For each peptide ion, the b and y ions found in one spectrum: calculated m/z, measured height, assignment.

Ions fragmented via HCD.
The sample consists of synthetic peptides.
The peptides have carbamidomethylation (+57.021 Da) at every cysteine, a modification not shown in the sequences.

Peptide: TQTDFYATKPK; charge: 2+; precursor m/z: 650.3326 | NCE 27
147.113/2% = y1
230.114/99% = b2
244.166/39% = y2
331.161/13% = b3
372.261/12% = y3
427.742/2% = y7 2+
446.188/11% = b4
473.308/10% = y4
535.779/14% = y9 2+
544.345/21% = y5
593.257/5% = b5
599.809/11% = y10 2+
707.409/26% = y6
756.320/3% = b6
854.477/22% = y7
928.405/3% = b8
969.504/27% = y8
1056.500/3% = b9
1070.552/100% = y9

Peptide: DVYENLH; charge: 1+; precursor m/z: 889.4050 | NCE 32
156.077/100% = y1
215.103/27% = b2
269.161/42% = y2
378.166/42% = b3
383.204/36% = y3
507.209/19% = b4
512.246/32% = y4
621.251/24% = b5
675.310/25% = y5
734.336/27% = b6

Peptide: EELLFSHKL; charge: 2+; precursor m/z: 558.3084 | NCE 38
132.102/5% = y1
259.092/100% = b2
260.197/50% = y2
372.177/46% = b3
372.724/4% = y6 2+
397.256/39% = y3
429.266/5% = y7 2+
484.288/36% = y4
485.261/12% = b4
631.356/51% = y5
744.440/34% = y6
857.524/16% = y7

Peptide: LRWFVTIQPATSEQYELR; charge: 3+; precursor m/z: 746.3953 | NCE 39
175.119/45% = y1
270.192/15% = b2
288.203/39% = y2
402.232/9% = b6 2+
417.246/10% = y3
456.272/3% = b3
571.329/2% = b9 2+
580.309/20% = y4
597.293/3% = y10 2+
603.340/26% = b4
702.409/29% = b5
708.367/27% = y5
768.389/3% = y13 2+
803.456/70% = b6
837.410/17% = y6
916.540/29% = b7
924.442/35% = y7
1025.490/51% = y8
1044.599/33% = b8
1096.527/28% = y9
1193.580/100% = y10
1321.638/3% = y11

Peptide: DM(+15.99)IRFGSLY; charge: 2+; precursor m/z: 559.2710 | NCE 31
182.081/100% = y1
263.070/24% = b2
295.165/19% = y2
412.192/11% = b7 2+
468.734/2% = b8 2+
532.255/12% = b4
586.287/2% = y5
679.323/5% = b5
736.345/12% = b6
742.388/16% = y6
823.377/85% = b7
855.472/36% = y7
936.461/78% = b8

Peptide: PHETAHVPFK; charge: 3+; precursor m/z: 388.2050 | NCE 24
147.113/22% = y1
235.119/25% = b2
294.181/17% = y2
314.184/12% = y5 2+
337.156/91% = b6 2+
349.703/3% = y6 2+
364.162/4% = b3
386.690/34% = b7 2+
391.234/100% = y3
400.227/4% = y7 2+
435.217/10% = b8 2+
464.748/17% = y8 2+
490.302/25% = y4
508.751/12% = b9 2+
533.277/71% = y9 2+
536.246/25% = b5
627.361/4% = y5
673.305/34% = b6
698.398/3% = y6
772.374/16% = b7
799.446/6% = y7
928.489/3% = y8